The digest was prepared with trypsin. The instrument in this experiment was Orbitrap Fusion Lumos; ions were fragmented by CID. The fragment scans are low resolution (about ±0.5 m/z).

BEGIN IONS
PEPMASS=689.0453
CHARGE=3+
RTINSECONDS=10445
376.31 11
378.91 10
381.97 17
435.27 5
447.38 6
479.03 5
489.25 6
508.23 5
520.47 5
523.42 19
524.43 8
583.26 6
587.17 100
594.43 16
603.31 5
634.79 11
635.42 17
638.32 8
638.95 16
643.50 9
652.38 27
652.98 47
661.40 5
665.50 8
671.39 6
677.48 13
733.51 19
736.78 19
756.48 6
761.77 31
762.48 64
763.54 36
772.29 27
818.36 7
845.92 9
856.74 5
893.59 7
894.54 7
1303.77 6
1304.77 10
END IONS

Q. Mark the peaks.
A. y1 +K[TMT6plex] = 376.31, y2 +F = 523.42, y3 +A = 594.43, y4 +A = 665.50, y5 +P = 762.48, y5(2+) = 381.97, y6 +M = 893.59, y6(2+) = 447.38, b4 = 756.48, b4(2+) = 378.91, b5(2+) +I = 435.27, b6(2+) +S = 479.03, b8(2+) +TD = 587.17, b9 +M = 1303.77, b9(2+) = 652.38, b11(2+) +PA = 736.78, b12(2+) +A = 772.29, b13(2+) +F = 845.92, b7-H2O(2+) = 520.47, b9-H2O(2+) = 643.50, y2 iso1 = 524.43, y5 iso1 = 763.54

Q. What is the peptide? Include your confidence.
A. [TMT6plex]-IEFHISTDMPAAFK[TMT6plex] (very strong)

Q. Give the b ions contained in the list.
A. b4, b5, b6, b8, b9, b11, b12 and b13.

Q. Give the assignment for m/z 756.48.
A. The signal at m/z 756.48 is annotated b4: the first 4 residues (IEFH), charge 1+.